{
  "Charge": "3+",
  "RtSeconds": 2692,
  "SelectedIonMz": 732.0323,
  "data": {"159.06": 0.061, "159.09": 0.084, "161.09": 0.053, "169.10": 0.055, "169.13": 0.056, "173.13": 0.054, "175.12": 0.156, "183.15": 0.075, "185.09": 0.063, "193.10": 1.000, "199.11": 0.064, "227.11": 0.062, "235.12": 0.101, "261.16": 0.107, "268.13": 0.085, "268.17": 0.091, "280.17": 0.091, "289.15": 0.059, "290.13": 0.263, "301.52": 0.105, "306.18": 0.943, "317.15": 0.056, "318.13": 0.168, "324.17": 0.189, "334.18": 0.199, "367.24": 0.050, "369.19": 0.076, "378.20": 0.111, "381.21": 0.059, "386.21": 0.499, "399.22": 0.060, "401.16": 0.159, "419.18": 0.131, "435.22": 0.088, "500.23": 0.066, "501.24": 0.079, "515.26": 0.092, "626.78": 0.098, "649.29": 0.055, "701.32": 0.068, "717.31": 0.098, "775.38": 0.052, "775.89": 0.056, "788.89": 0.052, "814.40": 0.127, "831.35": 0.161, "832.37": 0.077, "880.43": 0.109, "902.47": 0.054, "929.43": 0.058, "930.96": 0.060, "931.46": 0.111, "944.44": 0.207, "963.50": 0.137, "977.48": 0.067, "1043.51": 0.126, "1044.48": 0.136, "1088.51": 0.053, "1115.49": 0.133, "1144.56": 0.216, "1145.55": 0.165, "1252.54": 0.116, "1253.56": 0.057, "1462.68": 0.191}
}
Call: (cam)-YLTPSLPLHADDLGEHSGSK (prob. 0.65)
Neutral mass: 2193.075 Da
Peak annotations: 185.09 int PS | 193.10 a1 | 199.11 int TP | 306.18 a2 | 334.18 b2 | 378.20 y4 | 399.22 int LTPS | 401.16 int DDLG | 435.22 b3 | 515.26 y5 | 626.78 y12++ | 649.29 int PLHADD | 701.32 y7 | 775.89 b14++ | 814.40 y8 | 880.43 y17++ | 929.43 y9 | 930.96 y18++ | 931.46 y18++ isotope | 1044.48 y10 | 1115.49 y11 | 1252.54 y12 | 1462.68 y14

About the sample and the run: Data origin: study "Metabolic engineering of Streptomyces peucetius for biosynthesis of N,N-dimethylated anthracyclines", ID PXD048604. Taxon: Streptomyces peucetius subsp. caesius. Cleaved with trypsin. These are HCD spectra acquired on Q Exactive HF.